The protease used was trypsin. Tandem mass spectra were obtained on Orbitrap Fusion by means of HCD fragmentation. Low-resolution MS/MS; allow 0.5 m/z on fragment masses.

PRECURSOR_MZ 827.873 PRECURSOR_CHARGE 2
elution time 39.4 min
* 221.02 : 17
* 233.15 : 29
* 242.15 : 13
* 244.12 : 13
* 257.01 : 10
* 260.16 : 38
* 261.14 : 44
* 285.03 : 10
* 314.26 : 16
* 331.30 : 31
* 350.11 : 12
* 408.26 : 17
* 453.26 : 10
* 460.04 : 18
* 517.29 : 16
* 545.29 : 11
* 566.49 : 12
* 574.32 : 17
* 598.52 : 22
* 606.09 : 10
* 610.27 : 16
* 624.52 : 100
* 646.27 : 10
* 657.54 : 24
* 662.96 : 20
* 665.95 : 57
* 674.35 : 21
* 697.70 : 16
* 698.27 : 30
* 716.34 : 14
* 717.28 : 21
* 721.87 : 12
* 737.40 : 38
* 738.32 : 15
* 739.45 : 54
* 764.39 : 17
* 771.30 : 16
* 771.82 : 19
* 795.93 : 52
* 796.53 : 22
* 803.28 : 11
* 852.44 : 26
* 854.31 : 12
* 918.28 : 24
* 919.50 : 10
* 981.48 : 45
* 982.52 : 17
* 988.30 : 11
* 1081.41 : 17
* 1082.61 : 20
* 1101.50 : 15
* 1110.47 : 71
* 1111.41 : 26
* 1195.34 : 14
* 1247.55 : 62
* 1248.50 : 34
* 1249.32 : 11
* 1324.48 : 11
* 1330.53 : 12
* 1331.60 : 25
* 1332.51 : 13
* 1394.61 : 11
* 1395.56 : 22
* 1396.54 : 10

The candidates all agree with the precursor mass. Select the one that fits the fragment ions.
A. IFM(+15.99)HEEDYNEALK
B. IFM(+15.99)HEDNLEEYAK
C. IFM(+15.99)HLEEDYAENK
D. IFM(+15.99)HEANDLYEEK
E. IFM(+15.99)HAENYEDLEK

Candidate A: IFM(+15.99)HEEDYNEALK. Compare the matched b and y ions: 26 for A, 11 for B, 10 for C, 12 for D and 10 for E.

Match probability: 99%
Ions assigned: 260.16 is y2; 331.30 is y3; 574.32 is y5; 737.40 is y6; 852.44 is y7; 981.48 is y8; 1110.47 is y9; 1247.55 is y10; 624.52 is y10^2+; 1394.61 is y11; 771.30 is y12^2+; 261.14 is b2; 408.26 is b3; 545.29 is b4; 674.35 is b5; 803.28 is b6; 918.28 is b7; 1081.41 is b8; 1195.34 is b9; 1324.48 is b10; 662.96 is b10^2+; 1395.56 is b11; 242.15 is y2-18; 314.26 is y3-17; 233.15 is a2; 517.29 is a4; 646.27 is a5; 698.27 is y11^2+ or b11^2+; 738.32 is y6 iso1; 982.52 is y8 iso1; 1111.41 is y9 iso1; 1248.50 is y10 iso1; 1396.54 is b11 iso1